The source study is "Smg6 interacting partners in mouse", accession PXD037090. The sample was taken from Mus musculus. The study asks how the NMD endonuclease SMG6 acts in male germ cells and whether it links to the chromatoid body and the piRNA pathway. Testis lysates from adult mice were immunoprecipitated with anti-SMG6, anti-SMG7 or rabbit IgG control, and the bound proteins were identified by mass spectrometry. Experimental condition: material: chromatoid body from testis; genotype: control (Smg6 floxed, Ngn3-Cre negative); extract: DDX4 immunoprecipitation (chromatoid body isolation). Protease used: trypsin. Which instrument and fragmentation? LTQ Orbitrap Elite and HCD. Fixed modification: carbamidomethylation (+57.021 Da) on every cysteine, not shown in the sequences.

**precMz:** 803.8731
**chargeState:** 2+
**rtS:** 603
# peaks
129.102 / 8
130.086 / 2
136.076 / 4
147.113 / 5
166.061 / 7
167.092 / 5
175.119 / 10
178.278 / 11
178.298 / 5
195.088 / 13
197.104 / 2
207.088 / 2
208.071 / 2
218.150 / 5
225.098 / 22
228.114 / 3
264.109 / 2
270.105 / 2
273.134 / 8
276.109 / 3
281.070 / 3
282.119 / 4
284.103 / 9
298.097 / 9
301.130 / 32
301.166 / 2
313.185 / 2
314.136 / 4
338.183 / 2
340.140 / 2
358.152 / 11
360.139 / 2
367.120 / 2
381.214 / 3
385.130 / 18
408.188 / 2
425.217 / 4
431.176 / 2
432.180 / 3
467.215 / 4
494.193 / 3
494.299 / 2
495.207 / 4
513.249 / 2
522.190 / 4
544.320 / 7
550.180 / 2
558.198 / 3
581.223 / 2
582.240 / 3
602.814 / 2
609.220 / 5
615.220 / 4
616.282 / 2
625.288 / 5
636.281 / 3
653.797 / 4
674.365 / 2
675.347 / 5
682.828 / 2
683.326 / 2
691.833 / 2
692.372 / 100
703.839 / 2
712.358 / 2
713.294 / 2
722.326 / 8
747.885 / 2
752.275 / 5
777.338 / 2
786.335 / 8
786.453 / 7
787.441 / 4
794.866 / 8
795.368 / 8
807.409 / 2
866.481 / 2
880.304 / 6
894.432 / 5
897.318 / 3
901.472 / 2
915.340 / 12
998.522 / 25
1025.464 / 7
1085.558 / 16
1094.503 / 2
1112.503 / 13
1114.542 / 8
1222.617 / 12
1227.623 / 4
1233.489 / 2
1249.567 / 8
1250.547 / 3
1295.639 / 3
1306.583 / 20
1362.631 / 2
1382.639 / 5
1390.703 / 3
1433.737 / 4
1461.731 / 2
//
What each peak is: y1 (175.12) | a2 (197.10) | b2-H2O (207.09) | b2 (225.10) | int(LQA) (313.19) | b3-H2O (367.12) | b3 (385.13) | a4 (494.19) | b4 (522.19) | y5 (544.32) | a5 (581.22) | y11-H2O 2+ (602.81) | b5 (609.22) | y12-H2O 2+ (682.83) | y12-H2O 2+ 13C (683.33) | y12 2+ (691.83) | y7 (786.45) | precursor-H2O 2+ (794.87) | precursor-NH3 2+ (795.37) | y8 (901.47) | y9 (998.52) | y10 (1085.56) | y11 (1222.62) | y12 (1382.64)
Best hit: SHCHSPDIEGLQAR [0.99]
Mods: only the fixed ones; Monoisotopic mass: 1605.7318 Da; Error: -0.1 ppm; Protein: FLYWCH-type zinc finger-containing protein 1 (Flywch1, Q8CI03); Organism: Mus musculus; Measured neutral mass: 1605.732 Da
Probably mixed in: YHGHSMSDPGISYR (2+, m/z 803.86): b2 (301.13) | y2 (338.18) | b3 (358.15) | y3 (425.22) | b4 (495.21) | b5 (582.24) | y6 (692.37) | y8 (894.43) | b8 (915.34) | y10 (1112.50) | y11 (1249.57) | y12 (1306.58)